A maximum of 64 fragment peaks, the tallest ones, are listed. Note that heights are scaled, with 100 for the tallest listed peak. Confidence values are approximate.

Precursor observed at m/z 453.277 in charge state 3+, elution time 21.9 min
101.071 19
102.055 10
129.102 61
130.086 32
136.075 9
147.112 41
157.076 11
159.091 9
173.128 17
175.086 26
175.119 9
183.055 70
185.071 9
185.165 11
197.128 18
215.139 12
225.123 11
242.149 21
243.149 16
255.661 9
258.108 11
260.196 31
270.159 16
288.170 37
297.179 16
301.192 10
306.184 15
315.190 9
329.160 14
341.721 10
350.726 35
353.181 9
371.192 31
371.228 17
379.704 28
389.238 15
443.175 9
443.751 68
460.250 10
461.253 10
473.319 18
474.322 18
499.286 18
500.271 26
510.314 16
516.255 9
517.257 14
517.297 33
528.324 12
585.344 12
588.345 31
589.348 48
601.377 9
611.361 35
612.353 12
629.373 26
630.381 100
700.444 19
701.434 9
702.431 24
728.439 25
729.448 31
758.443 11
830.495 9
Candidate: KRAATTVLQELK
Chance of being right: 99%
Mods: none
Elemental formula: C59H108N18O18
Calculated monoisotopic mass: 1356.8089 Da
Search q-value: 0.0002
Source protein: Double-stranded RNA-binding protein Staufen homolog 2 (STAU2, Q9NUL3)
Protein's organism: Homo sapiens
Neutral mass: 1356.809 Da
Residues the ladder does not order: K1-T5
Fragment assignments: 101.071 -> immonium Q, 102.055 -> immonium E, 129.102 -> y1-H2O+, 130.086 -> y1-NH3+, 147.112 -> y1+, 255.661 -> b5-H2O++, 260.196 -> y2+, 306.184 -> b6-H2O++, 315.190 -> b6++, 353.181 -> int(LQE-H2O), 371.192 -> int(LQE), 371.228 -> y3-H2O+, 389.238 -> y3+, 499.286 -> y4-H2O+, 500.271 -> y4-NH3+, 510.314 -> b5-H2O+, 517.297 -> y4+, 528.324 -> b5+, 601.377 -> a6+, 611.361 -> b6-H2O+, 629.373 -> b6+, 630.381 -> y5+, 700.444 -> a7+, 728.439 -> b7+, 729.448 -> y6+, 830.495 -> y7+

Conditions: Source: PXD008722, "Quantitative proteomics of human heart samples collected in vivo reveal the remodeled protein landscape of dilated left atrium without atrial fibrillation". Organism(s): Homo sapiens. Conditions of this sample: material: right atrium biopsy; clinical group: mitral valve regurgitation; fraction: 3. Enzyme: trypsin. Instrument: Q Exactive (fragmentation by HCD).